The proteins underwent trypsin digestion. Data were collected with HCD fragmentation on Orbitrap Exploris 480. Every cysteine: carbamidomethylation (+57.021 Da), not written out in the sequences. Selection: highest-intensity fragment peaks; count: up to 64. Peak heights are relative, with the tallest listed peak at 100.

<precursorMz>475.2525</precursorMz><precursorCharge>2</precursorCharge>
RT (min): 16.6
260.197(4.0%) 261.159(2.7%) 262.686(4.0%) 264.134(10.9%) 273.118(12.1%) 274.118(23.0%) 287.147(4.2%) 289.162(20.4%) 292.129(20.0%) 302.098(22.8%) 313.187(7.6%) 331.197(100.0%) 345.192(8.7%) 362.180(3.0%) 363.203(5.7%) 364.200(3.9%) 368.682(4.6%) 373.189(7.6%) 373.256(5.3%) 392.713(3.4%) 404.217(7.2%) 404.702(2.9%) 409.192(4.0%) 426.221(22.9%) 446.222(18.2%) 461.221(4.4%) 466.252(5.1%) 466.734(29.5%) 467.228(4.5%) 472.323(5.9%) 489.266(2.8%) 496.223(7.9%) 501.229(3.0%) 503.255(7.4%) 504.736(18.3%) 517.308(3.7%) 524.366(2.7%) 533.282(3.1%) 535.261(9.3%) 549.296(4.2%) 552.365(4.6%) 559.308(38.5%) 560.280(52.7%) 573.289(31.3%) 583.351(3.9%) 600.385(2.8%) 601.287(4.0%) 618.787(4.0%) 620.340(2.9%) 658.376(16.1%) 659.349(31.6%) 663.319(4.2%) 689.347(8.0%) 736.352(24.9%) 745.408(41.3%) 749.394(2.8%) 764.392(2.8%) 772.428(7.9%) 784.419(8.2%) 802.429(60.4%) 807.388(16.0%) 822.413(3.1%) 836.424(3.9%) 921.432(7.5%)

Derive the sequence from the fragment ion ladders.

The precursor sits at m/z 475.2525 with charge 2+, so the neutral mass is 948.490 Da.

From the C-terminus, the y series, with water plus one proton (19.018) as its origin:
y(n) 331.197: +312.179 = residues left unassigned
y(n) 446.222: +115.025 = D
y(n) 559.308: +113.086 = L/I
y(n) 658.376: +99.068 = V
y(n) 745.408: +87.032 = S
y(n) 802.429: +57.021 = G
From the last y ion up to MH+: 147.07 = F

Combined: FGSVLD<312.179>. These steps give only the mass of each gap. L = Leu or Ile.

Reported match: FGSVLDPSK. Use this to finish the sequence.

312.179 = PSK (calculated 312.180)
The peptide's calculated mass is 948.492 Da.

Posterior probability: 99%
Peak identities: 264.134 a3, 274.118 b3-H2O, 292.129 b3, 313.187 y3-H2O, 331.197 y3, 364.200 y7-H2O^2+, 373.189 b4-H2O, 392.713 y8-H2O^2+, 446.222 y4, 466.252 precursor-H2O^2+, 559.308 y5, 658.376 y6, 745.408 y7, 784.419 y8-H2O, 802.429 y8
Probably co-isolated: DADLSNAYFHGGR (3+, m/z 474.88): 289.162 y3, 302.098 b3, 426.221 y4, 573.289 y5, 736.352 y6, 807.388 y7, 921.432 y8